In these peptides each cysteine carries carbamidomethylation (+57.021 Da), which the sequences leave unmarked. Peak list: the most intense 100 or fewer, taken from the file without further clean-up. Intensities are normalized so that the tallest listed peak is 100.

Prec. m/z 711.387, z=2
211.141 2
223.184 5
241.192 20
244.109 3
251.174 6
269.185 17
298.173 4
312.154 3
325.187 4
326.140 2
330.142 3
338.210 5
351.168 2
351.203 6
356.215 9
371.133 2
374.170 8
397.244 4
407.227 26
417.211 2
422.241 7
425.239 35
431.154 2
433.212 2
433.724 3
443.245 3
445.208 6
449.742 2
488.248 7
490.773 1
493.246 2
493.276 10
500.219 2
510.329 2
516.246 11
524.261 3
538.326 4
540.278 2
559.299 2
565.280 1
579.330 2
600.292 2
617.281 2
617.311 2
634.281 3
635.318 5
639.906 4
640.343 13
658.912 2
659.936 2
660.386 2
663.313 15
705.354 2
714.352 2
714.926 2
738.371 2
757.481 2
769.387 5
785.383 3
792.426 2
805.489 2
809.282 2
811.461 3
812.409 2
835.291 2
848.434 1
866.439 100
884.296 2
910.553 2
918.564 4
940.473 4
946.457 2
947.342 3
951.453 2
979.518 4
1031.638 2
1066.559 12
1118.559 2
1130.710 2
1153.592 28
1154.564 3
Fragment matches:
y3 +FGK	351.203
y4 +A	422.241
y5 +A	493.276
y6 +F	640.343
y7 +E	769.387
y8 +P	866.439
y8^2	433.724
y9 +I	979.518
y10 +S	1066.559
y11 +S	1153.592
b2 +[Acetyl]-LL	269.185
b3 +S	356.215
b4 +S	443.245
y8-H2O	848.434
b2-H2O	251.174
b3-H2O	338.210
b4-H2O	425.239
b5-H2O	538.326
a2	241.192
int(IP)	211.141
int(SIP)	298.173
int(PEF)	374.170
int(PEFA)	445.208
int(PEFAA)	516.246
int(PEFAAF)	663.313
Peptide: [Acetyl]-LLSSIPEFAAFGK
Posterior probability: 0.85
Modified residues: acetylation on the N-terminus; Chemical formula: C68H104N14O19; Intensity explained: 67%; Bond coverage: 9 of 12; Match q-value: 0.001; Protein: Coatomer subunit gamma (At4g34450, Q0WW26); Protein positions: 625-637; Taxon: Arabidopsis thaliana; Neutral mass: 1420.759 Da

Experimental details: The sample was obtained from Arabidopsis thaliana. Conditions of this sample: extract: IgG bead affinity purification, in-gel tryptic digest. Proteins were subjected to digestion with trypsin. Instrument of acquisition: maXis.